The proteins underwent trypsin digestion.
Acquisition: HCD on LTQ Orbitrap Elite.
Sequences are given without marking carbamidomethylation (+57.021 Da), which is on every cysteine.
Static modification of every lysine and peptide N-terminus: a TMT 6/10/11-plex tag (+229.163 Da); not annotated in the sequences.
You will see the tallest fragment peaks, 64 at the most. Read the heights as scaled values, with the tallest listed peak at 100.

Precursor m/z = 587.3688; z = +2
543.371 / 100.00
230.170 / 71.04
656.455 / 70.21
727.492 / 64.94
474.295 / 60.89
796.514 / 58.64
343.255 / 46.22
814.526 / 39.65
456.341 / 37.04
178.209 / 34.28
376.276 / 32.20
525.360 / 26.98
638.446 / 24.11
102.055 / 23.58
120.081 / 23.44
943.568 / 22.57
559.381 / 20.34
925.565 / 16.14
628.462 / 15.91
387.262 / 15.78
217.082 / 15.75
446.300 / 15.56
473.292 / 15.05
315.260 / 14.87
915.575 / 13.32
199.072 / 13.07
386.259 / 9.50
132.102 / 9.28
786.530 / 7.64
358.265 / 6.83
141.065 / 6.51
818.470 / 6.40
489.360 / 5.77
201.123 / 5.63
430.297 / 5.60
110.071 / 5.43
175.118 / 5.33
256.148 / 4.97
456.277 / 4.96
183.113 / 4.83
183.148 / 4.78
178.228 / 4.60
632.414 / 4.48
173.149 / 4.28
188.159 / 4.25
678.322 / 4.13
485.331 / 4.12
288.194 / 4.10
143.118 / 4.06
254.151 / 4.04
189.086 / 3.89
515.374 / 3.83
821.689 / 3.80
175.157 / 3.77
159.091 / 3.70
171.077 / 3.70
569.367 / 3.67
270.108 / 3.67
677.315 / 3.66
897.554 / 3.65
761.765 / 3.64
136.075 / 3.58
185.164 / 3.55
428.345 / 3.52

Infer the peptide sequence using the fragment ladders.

With a charge of 2+, the precursor at m/z 587.3688 amounts to 1172.723 Da as a neutral molecule.

b ladder, read from the N-terminal end, beginning with a proton (1.007):
b1 343.255: +342.248 = L/I with the terminal +229.16
b2 456.341: +113.086 = L/I
b3 543.371: +87.030 = S
b4 656.455: +113.084 = L/I
b5 727.492: +71.037 = A
b6 814.526: +87.034 = S
b7 943.568: +129.042 = E
(MH+ - H2O) less the final b ion: 212.15 = a gap (could be L/I + V, in either order)

The steps fix LLSLASE[212.15], where a mass stands for residues that they leave open. L stands for leucine or isoleucine, which have the same mass.

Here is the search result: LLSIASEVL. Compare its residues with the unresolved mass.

Gap 212.15 -> VL (212.152)
Its calculated mass is 1172.722 Da, and the precursor gives 1172.723.

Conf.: 99%
Interpreted peaks:
- 132.10: y1
- 343.26: b1
- 456.34: b2
- 543.37: b3
- 656.46: b4
- 727.49: b5
- 814.53: b6
- 943.57: b7
- 525.36: b3-H2O
- 638.45: b4-H2O
- 796.51: b6-H2O
- 925.57: b7-H2O
- 315.26: a1
- 428.35: a2
- 515.37: a3
- 628.46: a4
- 786.53: a6
- 915.58: a7
- 183.11: int LS-H2O
- 189.09: int SE-CO
- 199.07: int SE-H2O
- 201.12: int LS
- 217.08: int SE
- 102.06: E immonium
- 230.17: whole tag